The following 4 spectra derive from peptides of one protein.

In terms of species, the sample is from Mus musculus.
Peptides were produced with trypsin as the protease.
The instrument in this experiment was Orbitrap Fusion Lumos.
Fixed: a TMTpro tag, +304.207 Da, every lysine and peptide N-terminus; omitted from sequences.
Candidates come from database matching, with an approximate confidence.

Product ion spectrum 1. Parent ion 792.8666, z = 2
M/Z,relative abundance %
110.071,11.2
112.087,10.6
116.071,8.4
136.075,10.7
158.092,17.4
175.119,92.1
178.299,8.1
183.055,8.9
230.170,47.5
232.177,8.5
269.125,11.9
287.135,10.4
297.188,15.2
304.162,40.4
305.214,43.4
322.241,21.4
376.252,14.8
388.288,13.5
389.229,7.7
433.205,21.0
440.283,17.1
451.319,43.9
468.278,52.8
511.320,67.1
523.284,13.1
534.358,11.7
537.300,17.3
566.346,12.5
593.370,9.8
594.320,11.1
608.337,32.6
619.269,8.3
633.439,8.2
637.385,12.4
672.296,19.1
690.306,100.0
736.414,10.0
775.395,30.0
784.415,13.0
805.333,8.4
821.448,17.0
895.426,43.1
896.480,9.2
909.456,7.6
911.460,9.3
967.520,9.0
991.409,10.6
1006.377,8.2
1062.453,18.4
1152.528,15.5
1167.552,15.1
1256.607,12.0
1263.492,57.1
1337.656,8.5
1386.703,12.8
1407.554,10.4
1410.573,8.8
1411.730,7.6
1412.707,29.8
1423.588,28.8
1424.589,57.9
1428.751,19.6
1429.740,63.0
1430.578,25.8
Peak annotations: 175.12: y(1) +R, 304.16: y(2) +E, 433.21: y(3) +E, 690.31: y(5) +QE, 805.33: y(6) +D, 991.41: y(7) +W, 1062.45: y(8) +A, 523.28: b(1) +W[Dioxidation], 594.32: b(2) +A, 895.43: b(4) +WD, 1152.53: b(6) +QE, 158.09: y(1)-NH3, 287.14: y(2)-NH3, 672.30: y(5)-H2O, 112.09: imm. R-NH3, 305.21: cleaved tag
Sequence: W[Dioxidation]AWDQEEER (confidence 0.90)

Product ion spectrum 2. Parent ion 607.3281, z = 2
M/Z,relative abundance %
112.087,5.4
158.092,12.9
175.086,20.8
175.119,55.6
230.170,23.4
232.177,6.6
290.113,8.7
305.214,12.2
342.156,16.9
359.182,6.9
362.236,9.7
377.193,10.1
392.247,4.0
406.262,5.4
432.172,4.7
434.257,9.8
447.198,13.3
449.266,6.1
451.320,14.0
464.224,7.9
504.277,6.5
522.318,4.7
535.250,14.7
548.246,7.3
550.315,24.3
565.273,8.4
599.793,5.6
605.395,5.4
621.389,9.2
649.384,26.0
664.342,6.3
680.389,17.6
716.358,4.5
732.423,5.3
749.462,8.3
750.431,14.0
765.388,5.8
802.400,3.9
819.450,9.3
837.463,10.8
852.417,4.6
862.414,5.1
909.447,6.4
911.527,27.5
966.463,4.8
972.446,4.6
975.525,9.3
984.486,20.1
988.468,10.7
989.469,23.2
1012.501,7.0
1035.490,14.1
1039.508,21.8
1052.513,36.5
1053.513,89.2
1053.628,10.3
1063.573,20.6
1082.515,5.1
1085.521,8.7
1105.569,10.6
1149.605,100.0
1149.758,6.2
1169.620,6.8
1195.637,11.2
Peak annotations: 175.12: y(1) +R, 377.19: y(2) +W[Oxidation], 464.22: y(3) +S, 565.27: y(4) +T, 664.34: y(5) +V, 765.39: y(6) +T, 852.42: y(7) +S, 362.24: b(1) +G, 449.27: b(2) +S, 550.32: b(3) +T, 649.38: b(4) +V, 750.43: b(5) +T, 837.46: b(6) +S, 158.09: y(1)-NH3, 359.18: y(2)-H2O, 447.20: y(3)-NH3, 548.25: y(4)-NH3, 732.42: b(5)-H2O, 819.45: b(6)-H2O, 522.32: a(3), 621.39: a(4), 112.09: imm. R-NH3, 305.21: cleaved tag
Sequence: GSTVTSW[Oxidation]R (confidence 0.90)

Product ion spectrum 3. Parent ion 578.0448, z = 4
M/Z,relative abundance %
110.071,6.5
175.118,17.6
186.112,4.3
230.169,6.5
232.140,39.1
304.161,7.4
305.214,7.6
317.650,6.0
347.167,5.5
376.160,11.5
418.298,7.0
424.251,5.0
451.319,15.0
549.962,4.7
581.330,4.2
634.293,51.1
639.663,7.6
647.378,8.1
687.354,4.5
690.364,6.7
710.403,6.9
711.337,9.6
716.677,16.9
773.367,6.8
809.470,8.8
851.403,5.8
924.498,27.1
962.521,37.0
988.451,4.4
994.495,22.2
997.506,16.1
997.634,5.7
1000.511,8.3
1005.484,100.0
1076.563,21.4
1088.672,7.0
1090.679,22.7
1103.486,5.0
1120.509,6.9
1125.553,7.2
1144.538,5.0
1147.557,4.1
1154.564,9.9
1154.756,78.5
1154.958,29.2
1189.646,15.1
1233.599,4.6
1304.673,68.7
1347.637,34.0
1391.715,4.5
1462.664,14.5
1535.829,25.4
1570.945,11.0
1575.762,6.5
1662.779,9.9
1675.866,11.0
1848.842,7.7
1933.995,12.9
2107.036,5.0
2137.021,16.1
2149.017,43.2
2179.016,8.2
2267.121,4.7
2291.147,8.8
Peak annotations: 175.12: y(1) +R, 634.29: y(5), 317.65: y(5) 2+, 1005.48: y(8) +SQR, 1120.51: y(9) +D, 1233.60: y(10) +L, 1347.64: y(11) +N, 1462.66: y(12) +D, 1662.78: y(14) +SL, 1848.84: y(16) +GE, 647.38: b(3) +RGE, 424.25: b(5) 2+ +SL, 962.52: b(6) +D, 1076.56: b(7) +N, 1189.65: b(8) +L, 1304.67: b(9) +D, 1391.72: b(10) +S, 1675.87: b(12) +QR, 639.66: b(15) 3+ +PGS, 376.16: y(2)-NH3, 773.37: y(6)-NH3, 988.45: y(8)-NH3, 1103.49: y(9)-NH3, 687.35: b(10)-H2O 2+, 305.21: cleaved tag
Sequence: RGESLDNLDSQRPGSW[Dioxidation]R (confidence 0.90)

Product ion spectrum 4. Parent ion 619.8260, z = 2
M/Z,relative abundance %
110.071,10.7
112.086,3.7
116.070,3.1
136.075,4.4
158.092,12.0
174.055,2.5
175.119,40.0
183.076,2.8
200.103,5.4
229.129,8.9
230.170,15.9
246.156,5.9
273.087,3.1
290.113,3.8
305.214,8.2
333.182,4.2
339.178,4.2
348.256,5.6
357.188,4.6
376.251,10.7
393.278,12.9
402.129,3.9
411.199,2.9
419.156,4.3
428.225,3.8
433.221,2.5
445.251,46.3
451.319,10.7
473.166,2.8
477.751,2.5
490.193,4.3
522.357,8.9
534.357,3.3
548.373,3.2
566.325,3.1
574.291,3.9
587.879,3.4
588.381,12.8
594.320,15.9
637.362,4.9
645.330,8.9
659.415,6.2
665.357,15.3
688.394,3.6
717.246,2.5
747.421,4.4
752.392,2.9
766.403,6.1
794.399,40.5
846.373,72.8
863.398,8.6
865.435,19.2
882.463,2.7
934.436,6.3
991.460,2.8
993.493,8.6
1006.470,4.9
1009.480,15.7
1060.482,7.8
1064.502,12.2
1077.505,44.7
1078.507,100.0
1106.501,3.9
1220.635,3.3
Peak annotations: 175.12: y(1) +R, 246.16: y(2) +A, 445.25: y(4) +AQ, 574.29: y(5) +E, 645.33: y(6) +A, 863.40: y(7) +W[Dioxidation], 376.25: b(1) +A, 594.32: b(2) +W[Dioxidation], 665.36: b(3) +A, 794.40: b(4) +E, 865.44: b(5) +A, 993.49: b(6) +Q, 158.09: y(1)-NH3, 229.13: y(2)-NH3, 357.19: y(3)-NH3, 428.23: y(4)-NH3, 846.37: y(7)-NH3, 348.26: a(1), 566.33: a(2), 637.36: a(3), 766.40: a(4), 200.10: internal-AQ, 290.11: internal-W[Dioxidation]A, 419.16: internal-W[Dioxidation]AE, 490.19: internal-W[Dioxidation]AEA, 112.09: imm. R-NH3, 305.21: cleaved tag
Sequence: AW[Dioxidation]AEAQAR (confidence 0.90)

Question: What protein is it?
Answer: LIM domain only 7 (Lmo7, A0AAQ4VMW3).